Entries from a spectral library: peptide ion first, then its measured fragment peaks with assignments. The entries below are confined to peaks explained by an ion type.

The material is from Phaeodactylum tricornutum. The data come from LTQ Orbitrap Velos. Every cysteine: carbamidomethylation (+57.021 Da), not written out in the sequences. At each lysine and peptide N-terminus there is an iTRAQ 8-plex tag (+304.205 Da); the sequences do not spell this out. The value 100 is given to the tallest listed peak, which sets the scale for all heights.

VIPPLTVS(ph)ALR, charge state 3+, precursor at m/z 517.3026
167.1179,4 int. PP-CO
175.1189,13 y1
183.1492,17 int. IP-CO
195.1125,5 int. PP
211.1441,12 int. IP
288.2032,3 y2
308.1974,7 int. IPP
359.2401,9 y3
419.7605,37 y8-H3PO4++
428.2612,12 y4-H3PO4
459.7433,4 y8-H2O++
468.2870,100 y9-H3PO4++
468.7495,9 y8++
489.3649,12 a2
508.2715,5 y9-H2O++
526.2381,4 y4
527.3301,20 y5-H3PO4
628.3774,70 y6-H3PO4
726.3544,8 y6
741.4617,36 y7-H3PO4
838.5145,97 y8-H3PO4
918.4871,3 y8-H2O
935.5687,21 y9-H3PO4
936.4949,14 y8
Estimated confidence: 0.99

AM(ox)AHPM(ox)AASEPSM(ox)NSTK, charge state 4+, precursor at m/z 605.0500
451.3158,26 y1
523.7539,11 b7++
542.7845,8 y7++
552.3632,32 y2
553.3740,6 y2 13C
559.2729,22 b8++
593.7845,11 b9-H2O++
602.7891,17 b9++
639.3962,18 y3
658.3055,26 b10-H2O++
667.3107,100 b10++
715.8371,6 b11++
731.3806,18 b4
750.3489,41 b12-H2O++
753.4370,23 y4
759.3539,15 b12++
Estimated confidence: 0.85
Other candidates: AM(ox)AHP(ox)MAASEPSM(ox)NSTK (0.15)

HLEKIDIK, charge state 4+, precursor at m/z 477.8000
110.0711,35 immonium H
221.6384,43 b1++
278.1805,25 b2++
305.2144,18 cleaved tag
342.7012,50 b3++
372.9025,91 b4+++
410.5968,24 b5+++
414.2745,8 a1
442.2695,55 b1
448.9396,100 b6+++
451.3155,59 y1
473.3021,10 parent-H2O++++
473.5525,13 parent-NH3++++
558.8495,13 b4++
564.3993,42 y2
612.9076,28 y5++
661.4163,9 y3-H2O
668.4252,9 y6-H2O++
672.9068,14 b6++
675.4324,9 int. LEK
677.4294,32 y6++
679.4271,53 y3
733.9719,20 y7++
792.5117,18 y4
Estimated confidence: 0.99

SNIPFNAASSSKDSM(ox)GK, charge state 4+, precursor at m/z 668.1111
217.1334,10 int. PF-CO
245.1292,7 int. PF
359.1717,29 int. PFN
430.2087,18 int. PFNA
451.3144,5 y1
506.2853,55 b2
508.3364,9 y2
591.3741,18 a3
619.3691,100 b3
684.3639,7 y14+++
688.8837,6 y7++
700.4023,5 y8-CH4SO++
732.4014,12 y8++
742.4039,5 y4
743.9180,14 y9-CH4SO++
775.9169,33 y9++
779.4366,15 y10-CH4SO++
811.4362,29 y10++
814.9566,7 y11-CH4SO++
846.9539,10 y11++
857.4338,7 y5
863.4898,14 b5
871.9757,9 y12-CH4SO++
903.9745,12 y12++
977.5302,9 b6
1026.0432,7 y14++
Estimated confidence: 0.99